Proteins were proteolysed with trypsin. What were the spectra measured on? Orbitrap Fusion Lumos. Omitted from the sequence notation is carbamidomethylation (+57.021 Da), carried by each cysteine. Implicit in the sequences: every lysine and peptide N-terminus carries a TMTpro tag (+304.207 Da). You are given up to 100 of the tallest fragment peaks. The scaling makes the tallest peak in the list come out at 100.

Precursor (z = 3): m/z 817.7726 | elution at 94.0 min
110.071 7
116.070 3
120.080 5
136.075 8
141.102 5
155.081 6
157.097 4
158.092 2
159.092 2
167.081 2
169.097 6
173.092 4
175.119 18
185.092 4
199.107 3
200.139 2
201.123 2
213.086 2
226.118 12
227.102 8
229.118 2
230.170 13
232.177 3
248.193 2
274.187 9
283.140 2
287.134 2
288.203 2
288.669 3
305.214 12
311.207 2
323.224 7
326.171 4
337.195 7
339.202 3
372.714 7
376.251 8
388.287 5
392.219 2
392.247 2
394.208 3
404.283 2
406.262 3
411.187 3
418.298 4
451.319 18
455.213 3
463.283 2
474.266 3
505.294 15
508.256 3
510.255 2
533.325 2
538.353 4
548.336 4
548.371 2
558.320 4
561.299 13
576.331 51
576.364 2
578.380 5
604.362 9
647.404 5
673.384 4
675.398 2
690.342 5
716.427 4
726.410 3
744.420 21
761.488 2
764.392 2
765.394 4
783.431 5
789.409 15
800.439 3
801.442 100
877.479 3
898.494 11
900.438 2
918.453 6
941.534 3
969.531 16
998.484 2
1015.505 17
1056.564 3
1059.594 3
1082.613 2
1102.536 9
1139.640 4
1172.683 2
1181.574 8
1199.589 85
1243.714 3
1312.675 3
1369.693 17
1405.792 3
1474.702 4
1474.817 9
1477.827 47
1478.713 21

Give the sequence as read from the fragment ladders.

In neutral form, the 3+ precursor at m/z 817.7726 has a mass of 2450.296 Da.

y ladder from the C-terminus, baseline water + proton = 19.018:
y1 175.119: +156.101 = R
y 474.266: +299.147 = perhaps L/I + W (order unknown)
y 561.299: +87.033 = S
y 690.342: +129.043 = E
y 789.409: +99.067 = V
y 918.453: +129.044 = E
y 1015.505: +97.052 = P
y 1102.536: +87.031 = S
y 1199.589: +97.053 = P
y 1312.675: +113.086 = L/I
y 1369.693: +57.018 = G
Beyond the last y ion, up to the whole peptide (MH+): 1081.61 = an unread stretch

With a proton (1.007) as the starting point, the b ladder from the N-terminus reads:
b1 376.251: +375.244 = A with the terminal +304.21
b2 505.294: +129.043 = E
b3 576.331: +71.037 = A
b4 673.384: +97.053 = P
b5 744.420: +71.036 = A
b6 801.442: +57.022 = G
b7 898.494: +97.052 = P
b8 969.531: +71.037 = A
b9 1082.613: +113.082 = L/I
b10 1139.640: +57.027 = G

That gives AEAPAGPALGLPSPEVES(299.147 Da)R; these steps do not settle the rest. L = Leu or Ile.

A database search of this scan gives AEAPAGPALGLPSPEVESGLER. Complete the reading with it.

GLE accounts for the 299.147 gap (calc. 299.148).
Its calculated mass is 2450.298 Da, and the precursor gives 2450.296.

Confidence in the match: almost certain, 99%
Interpreted peaks: 141.102: int AP-CO, 155.081: int GP, 157.097: int PS-CO, 158.092: y1-NH3, 167.081: int PS-H2O, 169.097: int AP, 175.119: y1, 185.092: int PS, 199.107: int PE-CO, 201.123: int EV-CO, 226.118: int PAG, 227.102: int PE, 229.118: int EV, 287.134: y2-NH3, 305.214: intact tag, 326.171: int PEV, 339.202: int GPAL, 376.251: b1, 394.208: int PAGPA, 411.187: int PSPE, 455.213: int PEVE, 474.266: y4, 505.294: b2, 508.256: y9²⁺, 510.255: int PSPEV, 548.336: a3, 558.320: b3-H2O, 561.299: y5, 576.331: b3, 673.384: b4, 690.342: y6, 716.427: a5, 726.410: b5-H2O, 744.420: b5, 783.431: b6-H2O, 789.409: y7, 801.442: b6, 898.494: b7, 900.438: y8-H2O, 918.453: y8, 941.534: a8, 969.531: b8, 998.484: y9-NH3, 1015.505: y9, 1082.613: b9, 1102.536: y10, 1139.640: b10, 1181.574: y11-H2O, 1199.589: y11, 1312.675: y12, 1369.693: y13